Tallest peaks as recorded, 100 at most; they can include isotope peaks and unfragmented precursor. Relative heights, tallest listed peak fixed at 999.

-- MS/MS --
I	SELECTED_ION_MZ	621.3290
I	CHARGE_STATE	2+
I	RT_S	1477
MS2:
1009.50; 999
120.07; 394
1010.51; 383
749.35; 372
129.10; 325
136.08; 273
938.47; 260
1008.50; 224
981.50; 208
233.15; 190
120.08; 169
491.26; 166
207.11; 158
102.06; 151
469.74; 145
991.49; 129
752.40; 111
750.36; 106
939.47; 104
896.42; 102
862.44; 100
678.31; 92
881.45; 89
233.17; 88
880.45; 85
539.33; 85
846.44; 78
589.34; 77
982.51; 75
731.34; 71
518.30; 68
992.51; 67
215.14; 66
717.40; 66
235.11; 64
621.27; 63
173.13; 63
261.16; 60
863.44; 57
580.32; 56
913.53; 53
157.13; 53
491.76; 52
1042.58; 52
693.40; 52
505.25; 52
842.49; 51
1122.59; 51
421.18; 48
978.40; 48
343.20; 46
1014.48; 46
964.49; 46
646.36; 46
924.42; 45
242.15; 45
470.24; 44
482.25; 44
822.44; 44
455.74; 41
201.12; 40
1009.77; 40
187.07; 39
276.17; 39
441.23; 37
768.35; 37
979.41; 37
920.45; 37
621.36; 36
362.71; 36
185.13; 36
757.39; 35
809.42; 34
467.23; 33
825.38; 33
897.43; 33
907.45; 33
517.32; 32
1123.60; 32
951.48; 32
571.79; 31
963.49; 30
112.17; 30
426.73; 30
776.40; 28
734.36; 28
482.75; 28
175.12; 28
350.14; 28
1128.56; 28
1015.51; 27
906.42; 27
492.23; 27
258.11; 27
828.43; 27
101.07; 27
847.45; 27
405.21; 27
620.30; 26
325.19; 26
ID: LFKEAYEGAIT
Est. probability: 99%
Error: +7.6 ppm | Intensity explained: 57% | Backbone bonds with an ion: 9 of 10 | Measured neutral mass: 1240.643 Da | Residues whose order the peaks leave open: K3-E4
Peak labels: y1 (120.07); y2 (233.15); y9 (981.50); y10 (1128.56); b2 (261.16); b4 (518.30); b5 (589.34); b6 (752.40); b7 (881.45); b7^2+ (441.23); b8 (938.47); b8^2+ (469.74); b9 (1009.50); b9^2+ (505.25); b10 (1122.59); y1-H2O (102.06); y2-H2O (215.14); y4-H2O (343.20); y9-H2O (963.49); y9-H2O^2+ (482.25); b8-H2O (920.45); b9-H2O (991.49); a2 (233.17); AI-CO internal (157.13); AI internal (185.13); EG internal (187.07); AY-CO internal (207.11); AY internal (235.11); GAI internal (242.15); EGA internal (258.11); FK internal (276.17); YEG internal (350.14); FKE internal (405.21); immonium F (120.08); immonium Y (136.08); b8^2+ M+1 (470.24); y9-H2O^2+ M+1 (482.75); b8 M+1 (939.47); y9 M+1 (982.51); b9 M+1 (1010.51); b10 M+1 (1123.60)

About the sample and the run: Source organism: Desulfofundulus sp. TPOSR. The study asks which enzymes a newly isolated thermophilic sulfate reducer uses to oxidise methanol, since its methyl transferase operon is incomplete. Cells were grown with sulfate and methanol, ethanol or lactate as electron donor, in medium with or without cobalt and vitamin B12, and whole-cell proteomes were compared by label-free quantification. Experimental condition: strain: TPOSR (DSM 110707); genome: GCF_011393055.1; material: cells; treatment: methanol (20 mM) as electron donor; time: mid-exponential phase. Digest: trypsin. The spectra come from Orbitrap Exploris 480, and fragmentation was by HCD.